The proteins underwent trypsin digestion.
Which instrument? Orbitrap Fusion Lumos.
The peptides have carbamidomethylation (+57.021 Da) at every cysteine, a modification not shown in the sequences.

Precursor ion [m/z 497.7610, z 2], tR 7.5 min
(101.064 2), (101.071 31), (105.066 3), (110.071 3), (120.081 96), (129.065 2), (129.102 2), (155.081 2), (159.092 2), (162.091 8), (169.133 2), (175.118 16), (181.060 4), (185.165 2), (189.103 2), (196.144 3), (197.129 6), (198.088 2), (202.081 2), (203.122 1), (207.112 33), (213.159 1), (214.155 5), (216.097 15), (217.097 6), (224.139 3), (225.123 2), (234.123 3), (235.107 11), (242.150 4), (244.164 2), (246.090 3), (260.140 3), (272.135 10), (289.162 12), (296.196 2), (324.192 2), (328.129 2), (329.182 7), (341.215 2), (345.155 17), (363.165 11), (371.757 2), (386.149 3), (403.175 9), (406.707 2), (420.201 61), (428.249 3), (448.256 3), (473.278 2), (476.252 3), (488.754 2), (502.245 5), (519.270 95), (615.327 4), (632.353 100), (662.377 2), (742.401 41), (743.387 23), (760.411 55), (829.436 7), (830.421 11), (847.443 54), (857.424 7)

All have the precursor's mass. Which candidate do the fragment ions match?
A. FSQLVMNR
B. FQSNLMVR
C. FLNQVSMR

(A)
Series b and y, matched ions: 11 for A, 4 for B and 2 for C.

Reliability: 99%
Fragment ions:
- 101.07: Imm-Q
- 120.08: Imm-F
- 175.12: y1
- 185.17: int LV-CO
- 198.09: int SQ-H2O
- 207.11: a2
- 213.16: int LV
- 214.16: int QL-CO
- 216.10: int SQ
- 217.10: b2-H2O
- 235.11: b2
- 242.15: int QL
- 246.09: int MN
- 260.14: y4^2
- 272.14: y2-NH3
- 289.16: y2
- 329.18: int SQL
- 341.22: int QLV
- 345.16: b3-H2O
- 363.17: b3
- 403.18: y3-NH3
- 420.20: y3
- 428.25: int SQLV
- 448.26: a4
- 476.25: b4
- 488.75: precursor-H2O^2
- 502.25: y4-NH3
- 519.27: y4
- 615.33: y5-NH3
- 632.35: y5
- 743.39: y6-NH3
- 760.41: y6
- 829.44: y7-H2O
- 830.42: y7-NH3
- 847.44: y7